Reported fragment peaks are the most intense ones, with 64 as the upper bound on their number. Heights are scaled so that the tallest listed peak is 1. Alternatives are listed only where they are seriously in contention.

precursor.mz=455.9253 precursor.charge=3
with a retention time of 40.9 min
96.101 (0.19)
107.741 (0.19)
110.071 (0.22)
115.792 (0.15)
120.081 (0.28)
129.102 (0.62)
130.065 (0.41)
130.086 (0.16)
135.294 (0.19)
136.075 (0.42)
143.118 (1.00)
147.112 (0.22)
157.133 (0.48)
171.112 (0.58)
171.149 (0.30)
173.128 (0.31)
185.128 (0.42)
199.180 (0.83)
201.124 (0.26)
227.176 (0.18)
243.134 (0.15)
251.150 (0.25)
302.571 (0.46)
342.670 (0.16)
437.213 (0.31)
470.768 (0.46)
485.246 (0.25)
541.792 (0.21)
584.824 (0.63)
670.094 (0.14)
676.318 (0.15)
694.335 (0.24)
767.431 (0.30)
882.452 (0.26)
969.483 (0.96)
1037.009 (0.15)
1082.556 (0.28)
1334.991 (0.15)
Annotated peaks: y1-H2O (129.102), y1-NH3 (130.086), imm(Y) (136.075), a2 (143.118), y1 (147.112), b2 (171.112), y8^2 (485.246), y9^2 (541.792), y6 (767.431), y7 (882.452), y8 (969.483), y9 (1082.556)
Proposed peptides: {"VALLSDSYKLEK": 0.99}
Mods: none | Elemental formula: C62H104N14O20 | Calculated monoisotopic mass: 1364.7551 Da | Precursor error: -0.8 ppm | Bond coverage: 6 of 11 | From protein: 26S proteasome regulatory subunit 8 homolog (ASPBRDRAFT_114682, A0A1L9UYZ9) | Residues: 97-108 | Order taken from the database: V1-A2, S7-E11

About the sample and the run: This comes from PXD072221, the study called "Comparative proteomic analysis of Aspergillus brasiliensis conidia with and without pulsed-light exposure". The sample was sourced from Aspergillus brasiliensis CBS 101740. Conditions of this sample: strain: CBS 101740; material: conidia; treatment: pulsed light; dose: 1.24 J/cm2. Proteins were subjected to digestion with trypsin. Instrument used: Q Exactive HF.